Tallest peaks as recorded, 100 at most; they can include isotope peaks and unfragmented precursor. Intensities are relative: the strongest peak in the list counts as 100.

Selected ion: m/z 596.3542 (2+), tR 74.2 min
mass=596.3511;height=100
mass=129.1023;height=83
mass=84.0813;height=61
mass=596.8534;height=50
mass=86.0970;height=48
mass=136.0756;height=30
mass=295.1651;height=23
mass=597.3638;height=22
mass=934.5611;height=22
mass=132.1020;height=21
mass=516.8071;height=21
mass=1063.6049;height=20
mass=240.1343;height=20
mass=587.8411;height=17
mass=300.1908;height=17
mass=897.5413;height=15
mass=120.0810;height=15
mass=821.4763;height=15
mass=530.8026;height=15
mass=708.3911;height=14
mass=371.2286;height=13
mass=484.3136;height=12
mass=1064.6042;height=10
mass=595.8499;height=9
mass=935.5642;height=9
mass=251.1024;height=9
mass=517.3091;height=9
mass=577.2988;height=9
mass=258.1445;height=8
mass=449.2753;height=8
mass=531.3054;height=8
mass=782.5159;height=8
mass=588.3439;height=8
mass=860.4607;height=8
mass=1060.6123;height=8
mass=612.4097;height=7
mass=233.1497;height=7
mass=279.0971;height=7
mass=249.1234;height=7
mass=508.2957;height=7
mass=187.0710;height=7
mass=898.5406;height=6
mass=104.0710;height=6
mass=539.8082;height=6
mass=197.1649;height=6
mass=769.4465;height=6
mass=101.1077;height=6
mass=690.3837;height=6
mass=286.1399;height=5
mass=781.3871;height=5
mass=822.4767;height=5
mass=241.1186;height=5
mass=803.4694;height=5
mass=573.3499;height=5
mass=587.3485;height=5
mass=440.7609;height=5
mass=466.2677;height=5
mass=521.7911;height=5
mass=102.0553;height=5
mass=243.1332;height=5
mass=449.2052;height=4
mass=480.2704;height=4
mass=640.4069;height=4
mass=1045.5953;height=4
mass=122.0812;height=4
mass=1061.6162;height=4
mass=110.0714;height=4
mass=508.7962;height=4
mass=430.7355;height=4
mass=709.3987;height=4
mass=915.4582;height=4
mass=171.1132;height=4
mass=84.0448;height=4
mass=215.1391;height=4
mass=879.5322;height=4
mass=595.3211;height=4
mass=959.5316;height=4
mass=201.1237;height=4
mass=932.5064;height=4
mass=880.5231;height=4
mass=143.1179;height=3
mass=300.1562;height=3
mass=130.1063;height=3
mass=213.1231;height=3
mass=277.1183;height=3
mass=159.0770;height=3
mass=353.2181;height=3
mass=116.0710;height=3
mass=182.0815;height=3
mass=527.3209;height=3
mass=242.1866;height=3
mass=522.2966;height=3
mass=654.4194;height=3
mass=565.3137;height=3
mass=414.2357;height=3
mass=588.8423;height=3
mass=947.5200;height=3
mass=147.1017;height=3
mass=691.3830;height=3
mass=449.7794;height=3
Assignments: prec^2 = 596.3511, immonium K-NH3 = 84.0813, prec^2 M+1 = 596.8534, immonium L/I = 86.0970, immonium Y = 136.0756, y2 = 295.1651, y8 = 934.5611, y1 = 132.1020, y9 = 1063.6049, b2-H2O = 240.1343, prec-NH3^2 = 587.8411, b8 = 897.5413, y7 = 821.4763, b9^2 = 530.8026, y6 = 708.3911, b3 = 371.2286, b4 = 484.3136, y9 M+1 = 1064.6042, y8 M+1 = 935.5642, int. DY-CO = 251.1024, b2 = 258.1445, b8^2 = 449.2753, b9^2 M+1 = 531.3054, b7 = 782.5159, prec-NH3^2 M+1 = 588.3439, b9 = 1060.6123, b5 = 612.4097, int. DY = 279.0971, b8 M+1 = 898.5406, a1 = 101.1077, y6-H2O = 690.3837, int. GLD = 286.1399, y7 M+1 = 822.4767, b2-NH3 = 241.1186, y7-H2O = 803.4694, prec-H2O^2 = 587.3485, b8-NH3^2 = 440.7609, immonium E = 102.0553, int. EI = 243.1332, int. GLDY = 449.2052, y9-H2O = 1045.5953, b9 M+1 = 1061.6162, y6 M+1 = 709.3987, int. GL = 171.1132, immonium E-H2O = 84.0448, int. EI-CO = 215.1391, b8-H2O = 879.5322, b8-NH3 = 880.5231, int. GL-CO = 143.1179, b3-H2O = 353.2181, int. LK = 242.1866, int. KGLD = 414.2357, prec-NH3^2 M+2 = 588.8423, y6-H2O M+1 = 691.3830, b8^2 M+1 = 449.7794
Candidate peptides:
  KEILKGLDYL, confident, 99%
Formula: C56H94N12O16; Calculated mass: 1190.6911 Da; Error: +2.3 ppm; Matched intensity: 67%; Cleavages seen: 8 of 9; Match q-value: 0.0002; Observed mass: 1190.694 Da; Order not shown by the fragments: G6-L7

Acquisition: Origin (species): Homo sapiens. Experimental condition: strain: HMy2.C1R transfected with HLA-B*40:02; material: B lymphoblastoid cells; extract: HLA class I-bound peptides (W6/32 immunoaffinity, acid elution). No enzymatic digestion preceded the measurement of these peptides. Fragmentation: HCD; instrument: Q Exactive.